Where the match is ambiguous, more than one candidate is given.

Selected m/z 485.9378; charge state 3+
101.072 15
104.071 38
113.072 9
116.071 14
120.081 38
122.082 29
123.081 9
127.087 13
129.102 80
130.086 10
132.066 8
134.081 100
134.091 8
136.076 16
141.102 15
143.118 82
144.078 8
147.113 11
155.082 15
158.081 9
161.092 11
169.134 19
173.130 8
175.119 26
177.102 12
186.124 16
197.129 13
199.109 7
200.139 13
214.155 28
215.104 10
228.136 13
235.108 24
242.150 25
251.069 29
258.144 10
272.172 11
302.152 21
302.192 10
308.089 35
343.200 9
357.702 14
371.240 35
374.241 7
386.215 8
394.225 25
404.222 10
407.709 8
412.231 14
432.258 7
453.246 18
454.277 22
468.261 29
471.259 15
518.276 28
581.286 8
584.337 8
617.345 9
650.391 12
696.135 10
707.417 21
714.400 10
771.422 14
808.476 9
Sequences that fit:
  (+57.02)-LATQLTGPVM(+15.99)PVR 70%
Neutral mass: 1454.792 Da
Assigned peaks: 143.12 a1; 371.24 y3; 214.16 a2; 518.28 y4; 175.12 y1; 242.15 b2; 454.28 y4-CH4SO; 707.42 y7-CH4SO; 453.25 b4-H2O; 186.12 y3 2+; 101.07 imm(Q); 471.26 b4; 771.42 y7; 357.70 y6 2+; 714.40 y6; 617.35 y5; 343.20 b3; 386.22 y7 2+; 584.34 b5

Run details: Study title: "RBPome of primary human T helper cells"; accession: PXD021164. organism=Homo sapiens. The sample: material: CD4+ T helper cells (TH0 culture); treatment: UV crosslinking; extract: oligo-dT RNA interactome capture eluate, RNase treated. Digestion was done with trypsin. The measurements used Q Exactive HF as the mass spectrometer and HCD for fragmentation.